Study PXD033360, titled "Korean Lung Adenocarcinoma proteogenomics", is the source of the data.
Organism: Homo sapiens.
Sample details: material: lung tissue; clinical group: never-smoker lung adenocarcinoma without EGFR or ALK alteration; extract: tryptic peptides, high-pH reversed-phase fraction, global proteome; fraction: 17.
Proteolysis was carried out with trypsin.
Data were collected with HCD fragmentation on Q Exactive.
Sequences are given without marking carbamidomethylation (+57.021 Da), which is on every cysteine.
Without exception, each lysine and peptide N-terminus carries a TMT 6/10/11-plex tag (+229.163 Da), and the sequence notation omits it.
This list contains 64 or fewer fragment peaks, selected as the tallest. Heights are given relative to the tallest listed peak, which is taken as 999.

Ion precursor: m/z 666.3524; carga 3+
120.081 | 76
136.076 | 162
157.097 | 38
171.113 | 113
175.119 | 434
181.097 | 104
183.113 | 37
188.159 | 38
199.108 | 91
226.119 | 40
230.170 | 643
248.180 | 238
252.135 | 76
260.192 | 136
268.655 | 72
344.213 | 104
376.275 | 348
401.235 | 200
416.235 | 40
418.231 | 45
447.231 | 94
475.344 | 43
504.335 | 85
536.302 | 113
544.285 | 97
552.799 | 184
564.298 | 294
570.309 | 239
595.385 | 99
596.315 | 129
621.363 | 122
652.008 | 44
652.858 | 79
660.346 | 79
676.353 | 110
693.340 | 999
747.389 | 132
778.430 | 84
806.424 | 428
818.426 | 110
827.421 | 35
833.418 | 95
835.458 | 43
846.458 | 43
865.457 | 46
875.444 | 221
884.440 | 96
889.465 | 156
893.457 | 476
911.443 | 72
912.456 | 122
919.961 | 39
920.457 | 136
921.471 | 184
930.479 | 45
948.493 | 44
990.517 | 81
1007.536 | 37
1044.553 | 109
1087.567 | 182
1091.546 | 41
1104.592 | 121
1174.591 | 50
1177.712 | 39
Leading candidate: NGYELSPTAAANFTRR (confident)
Modifications: only the fixed ones
Backbone bonds with an ion: 9 of 15
Source protein: Proteasome subunit beta type-2 (PSMB2, P49721)
Residues: 71-86
Species: Homo sapiens
Precursor neutral mass: 1996.035 Da
Order not shown by the fragments: T8-A9, A10-R15
Interpreted peaks:
120.081 | 76 = imm. F
136.076 | 162 = imm. Y
157.097 | 38 = unassigned
171.113 | 113 = internal PT-CO
175.119 | 434 = y1
181.097 | 104 = internal PT-H2O
183.113 | 37 = unassigned
188.159 | 38 = unassigned
199.108 | 91 = internal PT
226.119 | 40 = unassigned
230.170 | 643 = tag ion
248.180 | 238 = unassigned
252.135 | 76 = unassigned
260.192 | 136 = unassigned
268.655 | 72 = unassigned
344.213 | 104 = b1
376.275 | 348 = unassigned
401.235 | 200 = b2
416.235 | 40 = unassigned
418.231 | 45 = y7++
447.231 | 94 = unassigned
475.344 | 43 = unassigned
504.335 | 85 = unassigned
536.302 | 113 = a3
544.285 | 97 = y10-NH3++
552.799 | 184 = y10++
564.298 | 294 = b3
570.309 | 239 = unassigned
595.385 | 99 = unassigned
596.315 | 129 = y11++
621.363 | 122 = unassigned
652.008 | 44 = unassigned
652.858 | 79 = y12++
660.346 | 79 = prec-H2O+++
676.353 | 110 = y5-NH3
693.340 | 999 = b4
747.389 | 132 = y6-NH3
778.430 | 84 = a5
806.424 | 428 = b5
818.426 | 110 = y7-NH3
827.421 | 35 = y15++
833.418 | 95 = unassigned
835.458 | 43 = y7
846.458 | 43 = unassigned
865.457 | 46 = a6
875.444 | 221 = b6-H2O
884.440 | 96 = unassigned
889.465 | 156 = y8-NH3
893.457 | 476 = b6
911.443 | 72 = unassigned
912.456 | 122 = unassigned
919.961 | 39 = unassigned
920.457 | 136 = unassigned
921.471 | 184 = unassigned
930.479 | 45 = unassigned
948.493 | 44 = unassigned
990.517 | 81 = b7
1007.536 | 37 = y9
1044.553 | 109 = unassigned
1087.567 | 182 = y10-NH3
1091.546 | 41 = unassigned
1104.592 | 121 = y10
1174.591 | 50 = y11-NH3
1177.712 | 39 = unassigned